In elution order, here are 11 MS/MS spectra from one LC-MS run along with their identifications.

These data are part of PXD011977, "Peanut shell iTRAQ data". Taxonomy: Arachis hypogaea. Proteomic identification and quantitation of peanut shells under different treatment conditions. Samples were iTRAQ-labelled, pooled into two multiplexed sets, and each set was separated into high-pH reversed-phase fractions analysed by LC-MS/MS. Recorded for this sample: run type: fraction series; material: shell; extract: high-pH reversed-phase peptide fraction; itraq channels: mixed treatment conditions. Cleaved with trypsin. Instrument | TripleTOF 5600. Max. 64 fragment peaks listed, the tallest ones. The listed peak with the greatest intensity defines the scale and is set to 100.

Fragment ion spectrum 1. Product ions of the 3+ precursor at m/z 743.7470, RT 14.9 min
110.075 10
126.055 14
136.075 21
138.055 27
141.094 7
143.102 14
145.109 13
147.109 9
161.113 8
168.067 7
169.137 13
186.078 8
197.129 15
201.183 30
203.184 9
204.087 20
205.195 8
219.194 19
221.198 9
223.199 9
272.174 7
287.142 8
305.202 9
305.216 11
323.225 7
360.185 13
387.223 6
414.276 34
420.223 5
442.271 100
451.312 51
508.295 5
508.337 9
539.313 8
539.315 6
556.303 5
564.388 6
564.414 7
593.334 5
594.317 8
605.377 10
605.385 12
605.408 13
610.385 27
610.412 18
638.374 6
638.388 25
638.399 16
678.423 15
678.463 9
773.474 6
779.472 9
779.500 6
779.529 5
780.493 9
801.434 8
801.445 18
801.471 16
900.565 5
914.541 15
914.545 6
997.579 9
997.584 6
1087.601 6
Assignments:
451.312,y1 +K(itraq8)
564.388,y2 +I
779.500,y4 +TN
442.271,b1 +(itraq8)-H
539.315,b2 +P
638.388,b3 +V
801.445,b4 +Y
914.541,b5 +I
508.295,b6(2+) +T
997.579,b6-18
414.276,a1
610.385,a3
136.075,Imm-Y
Call: (itraq8)-HPVYITQGSYTNIK(itraq8)
Posterior probability: 99%
Runners-up: none
Explained intensity: 38%

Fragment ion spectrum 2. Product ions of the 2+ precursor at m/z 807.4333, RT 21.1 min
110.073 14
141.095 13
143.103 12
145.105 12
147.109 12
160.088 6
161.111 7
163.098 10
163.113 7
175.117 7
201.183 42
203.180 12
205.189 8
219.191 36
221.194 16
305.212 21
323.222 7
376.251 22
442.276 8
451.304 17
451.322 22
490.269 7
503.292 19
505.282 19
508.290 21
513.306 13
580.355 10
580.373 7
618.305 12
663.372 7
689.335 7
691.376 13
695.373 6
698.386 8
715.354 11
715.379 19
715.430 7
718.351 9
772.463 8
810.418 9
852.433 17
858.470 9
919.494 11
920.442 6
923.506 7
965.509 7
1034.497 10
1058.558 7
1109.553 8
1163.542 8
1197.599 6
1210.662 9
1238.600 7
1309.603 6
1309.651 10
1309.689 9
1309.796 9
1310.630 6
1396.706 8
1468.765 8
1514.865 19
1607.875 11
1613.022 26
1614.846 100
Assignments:
451.322,y1 +K(itraq8)
580.355,y2 +E
810.418,y4 +DD
923.506,y5 +L
1238.600,y7 +EW
376.251,b1 +(itraq8)-A
505.282,b2 +E
691.376,b3 +W
919.494,b5 +LD
1034.497,b6 +D
1163.542,b7 +E
663.372,a3
305.212,cleaved tag
Call: (itraq8)-AEWLDDEK(itraq8)
Posterior probability: 99%
Runners-up: none
Explained intensity: 19%

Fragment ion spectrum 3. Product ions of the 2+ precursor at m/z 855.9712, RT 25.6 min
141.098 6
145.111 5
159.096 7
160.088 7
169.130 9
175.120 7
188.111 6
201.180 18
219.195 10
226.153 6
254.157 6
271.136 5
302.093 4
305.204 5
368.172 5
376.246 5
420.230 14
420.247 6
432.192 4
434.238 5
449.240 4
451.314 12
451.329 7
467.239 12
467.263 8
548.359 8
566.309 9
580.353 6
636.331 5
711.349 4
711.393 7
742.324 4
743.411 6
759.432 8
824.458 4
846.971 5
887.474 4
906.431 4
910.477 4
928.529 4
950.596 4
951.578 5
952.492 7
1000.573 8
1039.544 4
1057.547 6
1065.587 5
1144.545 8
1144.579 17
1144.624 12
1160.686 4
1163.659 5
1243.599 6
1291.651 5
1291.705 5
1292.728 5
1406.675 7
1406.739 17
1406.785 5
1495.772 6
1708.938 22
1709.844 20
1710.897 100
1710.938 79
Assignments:
175.120,y1 +R
759.432,y7
1000.573,y9 +LQ
1163.659,y10 +Y
1291.705,y11 +Q
420.247,b1 +(itraq8)-D
711.349,b3 +QY
824.458,b4 +L
952.492,b5 +Q
1065.587,b6 +L
846.971,precursor-18(2+)
1710.938,precursor
Call: (itraq8)-DQYLQLSSSLPR
Posterior probability: 90%
Runners-up: none
Explained intensity: 23%

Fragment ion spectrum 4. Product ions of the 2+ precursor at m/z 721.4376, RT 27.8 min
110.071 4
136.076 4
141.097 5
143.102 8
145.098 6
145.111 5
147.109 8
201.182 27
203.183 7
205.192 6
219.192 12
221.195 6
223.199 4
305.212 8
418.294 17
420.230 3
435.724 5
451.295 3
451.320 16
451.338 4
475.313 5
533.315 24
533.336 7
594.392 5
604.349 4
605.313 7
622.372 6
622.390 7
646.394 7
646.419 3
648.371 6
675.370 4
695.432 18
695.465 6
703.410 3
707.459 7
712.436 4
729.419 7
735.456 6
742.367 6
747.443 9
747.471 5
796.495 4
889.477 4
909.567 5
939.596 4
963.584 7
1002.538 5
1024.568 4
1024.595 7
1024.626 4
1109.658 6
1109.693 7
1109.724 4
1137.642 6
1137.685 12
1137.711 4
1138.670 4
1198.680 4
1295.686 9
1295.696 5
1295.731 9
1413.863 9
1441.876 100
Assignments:
451.320,y1 +K(itraq8)
695.432,y3 +PF
796.495,y4 +T
909.567,y5 +L
1024.595,y6 +D
418.294,b1 +(itraq8)-I
533.315,b2 +D
646.419,b3 +L
747.443,b4 +T
712.436,precursor-18(2+)
1441.876,precursor
305.212,cleaved tag
Call: (itraq8)-IDLTPFK(itraq8)
Posterior probability: 98%
Runners-up: none
Explained intensity: 40%

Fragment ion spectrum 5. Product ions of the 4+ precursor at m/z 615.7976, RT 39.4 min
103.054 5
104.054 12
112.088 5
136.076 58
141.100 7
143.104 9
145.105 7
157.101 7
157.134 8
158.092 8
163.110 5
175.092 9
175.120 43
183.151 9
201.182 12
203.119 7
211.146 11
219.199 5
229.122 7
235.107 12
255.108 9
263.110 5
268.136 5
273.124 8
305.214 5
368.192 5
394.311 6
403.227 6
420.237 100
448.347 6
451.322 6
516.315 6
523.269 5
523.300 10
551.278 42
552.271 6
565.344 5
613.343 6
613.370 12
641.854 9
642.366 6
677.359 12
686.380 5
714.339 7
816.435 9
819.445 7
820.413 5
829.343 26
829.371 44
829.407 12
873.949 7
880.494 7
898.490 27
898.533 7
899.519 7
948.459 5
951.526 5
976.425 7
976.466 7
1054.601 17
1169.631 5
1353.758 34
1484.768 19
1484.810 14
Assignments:
175.120,y1 +R
403.227,y3 +ID
516.315,y4 +L
613.370,y5 +P
898.490,y8 +PST
1054.601,y9 +R
1169.631,y10 +D
641.854,y11(2+) +L
1353.758,y12 +A
1484.768,y13 +M
816.435,y14(2+) +F
873.949,y15(2+) +D
420.237,b1 +(itraq8)-D
551.278,b2 +M
714.339,b3 +Y
829.371,b4 +D
976.425,b5 +F
158.092,y1-17
273.124,y2-17
880.494,y8-18
183.151,internal PL-28
211.146,internal PL
104.054,Imm-M
112.088,Imm-R-17
136.076,Imm-Y
305.214,cleaved tag
Call: (itraq8)-DMYDFMALDRPSTPLIDR
Posterior probability: 99%
Runners-up: none
Explained intensity: 64%

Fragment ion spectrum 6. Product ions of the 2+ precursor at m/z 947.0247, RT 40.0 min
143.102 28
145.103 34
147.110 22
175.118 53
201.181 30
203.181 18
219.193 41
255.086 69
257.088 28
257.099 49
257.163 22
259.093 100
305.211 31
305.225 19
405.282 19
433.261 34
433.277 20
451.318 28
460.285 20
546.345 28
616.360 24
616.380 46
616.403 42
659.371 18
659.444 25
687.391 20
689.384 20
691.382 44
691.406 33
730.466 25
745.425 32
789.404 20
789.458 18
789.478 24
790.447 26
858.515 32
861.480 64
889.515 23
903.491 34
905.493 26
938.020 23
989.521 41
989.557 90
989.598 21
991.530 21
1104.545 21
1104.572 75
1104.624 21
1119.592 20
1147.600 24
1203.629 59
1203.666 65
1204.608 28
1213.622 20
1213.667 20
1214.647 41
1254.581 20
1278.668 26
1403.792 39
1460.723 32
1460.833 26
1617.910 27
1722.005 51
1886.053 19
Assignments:
175.118,y1 +R
789.458,y7
433.277,b1 +(itraq8)-Q
546.345,b2 +I
659.444,b3 +L
730.466,b4 +A
989.557,b6 +MQ
1104.624,b7 +D
405.282,a1
938.020,precursor-18(2+)
305.211,cleaved tag
Call: (itraq8)-QILAMQDSITALER
Posterior probability: 99%
Runners-up: none
Explained intensity: 17%

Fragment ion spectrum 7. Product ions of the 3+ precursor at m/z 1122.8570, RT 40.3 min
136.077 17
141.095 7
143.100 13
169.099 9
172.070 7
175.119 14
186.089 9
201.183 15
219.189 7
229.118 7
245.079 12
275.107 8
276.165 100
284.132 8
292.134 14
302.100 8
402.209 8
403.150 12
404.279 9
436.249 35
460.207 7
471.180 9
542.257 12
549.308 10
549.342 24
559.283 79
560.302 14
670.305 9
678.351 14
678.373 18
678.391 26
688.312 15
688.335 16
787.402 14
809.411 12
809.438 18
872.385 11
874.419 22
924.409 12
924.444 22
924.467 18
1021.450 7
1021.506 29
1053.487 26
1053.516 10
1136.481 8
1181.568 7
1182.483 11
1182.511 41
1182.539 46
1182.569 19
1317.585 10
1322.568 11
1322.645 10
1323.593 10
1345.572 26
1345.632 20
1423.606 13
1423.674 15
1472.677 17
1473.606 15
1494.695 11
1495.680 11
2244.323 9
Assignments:
175.119,y1 +R
276.165,y2 +T
559.283,y5 +PAD
688.335,y6 +E
787.402,y7 +V
874.419,y8 +S
1021.506,y9 +F
1322.568,y12 +GED
1423.606,y13 +T
1494.695,y14 +A
436.249,b1 +(itraq8)-M
549.342,b2 +L
678.373,b3 +E
809.411,b4 +M
924.444,b5 +D
1053.487,b6 +E
1182.539,b7 +E
1345.572,b8 +Y
542.257,y5-17
670.305,y6-18
172.070,internal GN
229.118,internal VE
302.100,internal GED
136.077,Imm-Y
Call: (itraq8)-MLEMDEEYQGNVEATGEDFSVEPADTR
Posterior probability: 99%
Runners-up: none
Explained intensity: 53%

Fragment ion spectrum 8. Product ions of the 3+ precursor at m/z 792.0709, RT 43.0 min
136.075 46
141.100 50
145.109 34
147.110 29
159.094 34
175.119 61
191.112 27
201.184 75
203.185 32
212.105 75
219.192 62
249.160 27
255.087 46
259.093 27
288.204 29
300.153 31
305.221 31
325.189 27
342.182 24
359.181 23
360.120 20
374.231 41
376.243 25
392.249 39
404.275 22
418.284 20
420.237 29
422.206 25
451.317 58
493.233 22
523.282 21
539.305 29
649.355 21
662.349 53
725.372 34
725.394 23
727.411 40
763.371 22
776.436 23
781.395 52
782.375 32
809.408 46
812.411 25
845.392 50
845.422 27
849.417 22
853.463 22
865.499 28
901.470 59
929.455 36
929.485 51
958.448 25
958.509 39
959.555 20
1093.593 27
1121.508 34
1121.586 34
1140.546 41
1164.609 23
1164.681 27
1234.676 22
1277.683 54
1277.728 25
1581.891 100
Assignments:
175.119,y1 +R
288.204,y2 +L
845.422,y7
958.509,y8 +I
392.249,b1 +(itraq8)-S
539.305,b2 +F
725.372,b4 +AD
929.455,b6 +GF
1140.546,b8 +PN
901.470,a6
136.075,Imm-Y
Call: (itraq8)-SFADGFPNIYINNAEELR
Posterior probability: 99%
Runners-up: none
Explained intensity: 19%

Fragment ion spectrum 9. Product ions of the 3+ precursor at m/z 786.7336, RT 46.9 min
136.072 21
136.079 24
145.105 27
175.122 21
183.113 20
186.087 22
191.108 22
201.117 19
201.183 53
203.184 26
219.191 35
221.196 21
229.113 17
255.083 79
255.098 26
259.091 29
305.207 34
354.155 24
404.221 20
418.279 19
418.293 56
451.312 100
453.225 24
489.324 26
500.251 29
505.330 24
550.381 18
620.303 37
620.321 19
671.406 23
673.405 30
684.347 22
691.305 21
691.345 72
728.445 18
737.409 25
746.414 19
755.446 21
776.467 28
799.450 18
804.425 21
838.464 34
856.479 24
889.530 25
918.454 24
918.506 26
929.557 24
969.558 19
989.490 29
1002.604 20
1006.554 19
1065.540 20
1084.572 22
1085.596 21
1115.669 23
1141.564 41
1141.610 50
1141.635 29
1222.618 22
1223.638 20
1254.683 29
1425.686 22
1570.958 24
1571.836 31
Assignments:
175.122,y1 +R
404.221,y3 +TQ
620.303,y5 +SE
691.345,y6 +A
804.425,y7 +L
918.454,y8 +N
989.490,y9 +A
1425.686,y13
418.293,b1 +(itraq8)-I
489.324,b2 +A
673.405,b4 +PS
1222.618,b9
Call: (itraq8)-IAPSM(ox)LSSDFANLASETQR
Posterior probability: 99%
Runners-up: none
Explained intensity: 21%

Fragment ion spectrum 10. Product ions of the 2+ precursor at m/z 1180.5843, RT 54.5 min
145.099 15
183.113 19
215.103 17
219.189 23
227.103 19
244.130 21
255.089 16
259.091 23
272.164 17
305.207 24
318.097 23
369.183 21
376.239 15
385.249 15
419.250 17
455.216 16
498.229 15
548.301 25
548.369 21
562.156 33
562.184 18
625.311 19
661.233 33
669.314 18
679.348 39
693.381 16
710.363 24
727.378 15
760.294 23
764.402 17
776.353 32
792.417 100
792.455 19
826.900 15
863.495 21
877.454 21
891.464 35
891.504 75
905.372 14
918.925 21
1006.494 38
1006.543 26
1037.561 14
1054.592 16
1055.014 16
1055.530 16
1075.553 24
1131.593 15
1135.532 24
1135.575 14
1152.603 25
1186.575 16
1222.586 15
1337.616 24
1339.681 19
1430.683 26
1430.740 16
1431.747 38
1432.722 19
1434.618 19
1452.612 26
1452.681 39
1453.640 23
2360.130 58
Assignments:
419.250,b1 +(itraq8)-N
548.301,b2 +E
679.348,b3 +M
792.417,b4 +I
891.504,b5 +V
1135.575,b7 +DE
1222.586,b8 +S
1337.616,b9 +D
1434.618,b10-18
863.495,a5
2360.130,precursor
244.130,internal TAA
318.097,internal SDD
Call: (itraq8)-NEMIVDESDDVVDAVTAAY
Posterior probability: 90%
Runners-up: none
Explained intensity: 29%

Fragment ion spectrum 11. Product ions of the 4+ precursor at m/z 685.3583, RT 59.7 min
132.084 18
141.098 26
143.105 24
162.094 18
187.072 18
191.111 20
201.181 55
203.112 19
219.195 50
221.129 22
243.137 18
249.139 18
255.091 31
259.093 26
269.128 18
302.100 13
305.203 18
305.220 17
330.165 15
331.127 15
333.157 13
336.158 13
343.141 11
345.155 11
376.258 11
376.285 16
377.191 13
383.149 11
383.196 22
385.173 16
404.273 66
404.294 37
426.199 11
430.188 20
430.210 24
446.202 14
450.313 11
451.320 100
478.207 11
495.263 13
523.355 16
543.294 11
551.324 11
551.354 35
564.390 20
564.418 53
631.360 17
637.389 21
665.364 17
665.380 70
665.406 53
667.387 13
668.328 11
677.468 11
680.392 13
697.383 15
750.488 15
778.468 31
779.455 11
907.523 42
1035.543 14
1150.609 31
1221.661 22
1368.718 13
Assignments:
451.320,y1 +K(itraq8)
404.273,b1 +(itraq8)-V
551.354,b2 +F
665.380,b3 +N
778.468,b4 +L
907.523,b5 +E
1150.609,b8 +EGG
1221.661,b9 +A
1368.718,b10 +F
376.285,a1
523.355,a2
637.389,a3
750.488,a4
302.100,internal ADD
331.127,internal SGAD
333.157,internal GGAF
336.158,internal TFS
Call: (itraq8)-VFNLEEGGAFTFSGADDLLK(itraq8)
Posterior probability: 90%
Runners-up: none
Explained intensity: 36%